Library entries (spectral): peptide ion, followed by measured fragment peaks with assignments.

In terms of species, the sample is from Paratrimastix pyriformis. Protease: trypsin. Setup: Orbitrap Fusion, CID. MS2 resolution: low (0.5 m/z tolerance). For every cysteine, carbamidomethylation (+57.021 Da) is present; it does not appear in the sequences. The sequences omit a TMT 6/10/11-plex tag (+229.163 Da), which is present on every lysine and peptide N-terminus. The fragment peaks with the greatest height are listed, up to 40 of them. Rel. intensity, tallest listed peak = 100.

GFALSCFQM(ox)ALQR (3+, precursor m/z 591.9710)
175.16 10 y1
303.23 37 y2
309.69 6 b4²⁺
344.28 8
352.78 9
378.69 11
381.69 11 y6²⁺
416.33 23 y3
424.19 13
455.24 22 y7²⁺
460.32 6
461.28 28
470.10 6
487.28 30 y4 or b3-H2O
505.30 18 b3
506.65 11 b7²⁺
526.69 8
535.27 23 y8²⁺
555.39 8
570.51 39
578.74 23 y9²⁺
579.89 42
583.30 11
618.47 46 b4
634.26 30 y5
635.37 11
644.33 89 b9²⁺
671.08 9 y11²⁺ or b10-H2O²⁺
679.85 100 b10²⁺
705.32 20 b5
736.39 67 b11²⁺
741.15 5
762.55 36 y6
774.54 13
800.15 8
865.46 25 b6
892.35 6
909.52 16 y7
1012.50 9 b7
1140.59 6 b8
ID confidence: secure

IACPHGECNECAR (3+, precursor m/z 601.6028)
207.27 11
230.14 4
343.26 5 b1
381.95 5
390.88 100
404.87 35 b5²⁺ or y6²⁺
406.15 9 y3
414.32 10 b2
431.31 6
433.15 21 b6²⁺
483.28 12
484.03 8
497.92 27 b7²⁺
535.17 6 y4
546.36 8 a3
549.03 17
563.73 4
571.56 16
574.32 51 b3
575.34 9 b3 13C
577.88 8 b8²⁺
580.06 15
595.73 25 p-H2O³⁺
615.21 5 y10²⁺
634.87 10 b9²⁺
649.19 8 y5
699.48 17 b10²⁺
730.74 4 y12²⁺
779.47 9 b11²⁺
808.30 6 b5
809.29 24 y6
810.40 4 y6 13C
814.85 8 b12²⁺
823.06 8
823.83 4
824.82 8
938.32 14 y7
995.40 73 y8
996.68 19
1132.49 4 y9
ID confidence: secure

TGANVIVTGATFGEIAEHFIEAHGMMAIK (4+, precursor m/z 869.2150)
376.32 41 y1
393.25 23 b6²⁺
442.89 18 b7²⁺
489.38 34 y2
493.15 23
513.29 19
560.42 32 y3
573.28 26 b4
574.34 19
672.39 73 b5
673.24 27 b5 13C
691.36 25 y4
785.39 62 b6
786.44 19 b6 13C
788.41 17
807.88 36
857.68 41 b16-H2O²⁺
879.41 37 y6
880.31 22 y6 13C
884.85 76 b24³⁺
907.65 31 y14²⁺
908.54 36
928.81 58 b25³⁺
964.08 28 y15²⁺
965.14 31
972.70 19
996.26 39
1028.82 20 y16²⁺
1034.24 19
1057.05 29 y17²⁺
1057.84 100
1131.31 82
1181.76 75
1195.01 37
1217.07 22 y20²⁺
1217.96 20
1230.27 33
1245.59 24 y21²⁺
1246.29 26
1296.72 34
ID confidence: secure

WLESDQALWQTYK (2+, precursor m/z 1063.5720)
376.29 11 y1
416.32 16 b1
501.18 10 a2
529.15 20 b2
539.20 15 y2
640.25 23 y3 or b3-H2O
658.24 11 b3
751.23 13
768.35 30 y4
787.34 10
860.58 100 b5
871.57 21
940.29 14
954.44 61 y5
955.60 14 y5 13C
966.40 11
985.98 11
988.58 34 b6
989.54 10 b6 13C
1015.59 18
1032.37 10
1037.08 9
1052.17 17
1134.64 10
1138.51 11 y7
1144.19 17
1168.41 10
1172.72 54 b8
1173.95 11
1250.16 11
1266.75 63 y8
1267.85 18 y8 13C
1313.00 10
1358.87 35 b9
1468.96 31 y10
1486.91 16 b10
1597.86 13 y11
1710.98 15 y12
1970.21 16
1972.14 16
ID confidence: secure

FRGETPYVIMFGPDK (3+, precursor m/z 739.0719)
294.88 12 y3²⁺
376.27 17 y1
377.16 3
396.75 6 y5²⁺
462.29 4 y6²⁺
491.42 5 y2
540.65 3 b7²⁺
541.25 3
576.76 4
588.31 44 y3
589.27 13 y3 13C
590.54 34 b8²⁺
632.95 3
638.45 3
644.47 3
645.34 64 y4
646.62 65 b9²⁺
647.46 56
698.64 4 y10²⁺
712.73 100 b10²⁺
727.65 10
772.03 6
772.77 2
786.17 65 b11²⁺
787.43 4
792.42 29 y5
793.62 15 y5 13C
814.77 95 b12²⁺
920.84 11 b14²⁺
923.48 12 y6
924.50 8 y6 13C
1020.89 2
1030.06 2
1036.57 5 y7
1179.63 4 b8
1180.69 3 b8 13C
1292.80 4 b9
1293.91 3 b9 13C
1423.75 3 b10
1424.81 6
ID confidence: secure

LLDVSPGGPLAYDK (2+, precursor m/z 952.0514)
343.27 16 b1
376.34 35 y1
456.32 9 b2
473.32 7 y2-H2O
491.20 10 y2
571.30 83 b3
572.06 7
654.19 13 y3
670.42 27 b4
725.37 12 y4
757.45 66 b5
758.36 8 b5 13C
873.45 10
907.55 7
919.51 9
930.67 6
933.98 6
935.17 8
936.63 6
941.04 7
942.88 14 p-H2O²⁺
968.68 7 b8
992.51 12 y7
1049.49 12 y8
1104.68 7
1146.72 100 y9
1147.93 7
1178.81 9 b10
1183.09 6
1233.72 44 y10
1234.91 7 y10 13C
1249.73 8 b11
1332.80 51 y11
1412.77 7 b12
1447.89 15 y12
1527.88 33 b13
1560.94 10 y13
1673.87 7
1745.09 9
1746.22 15
ID confidence: secure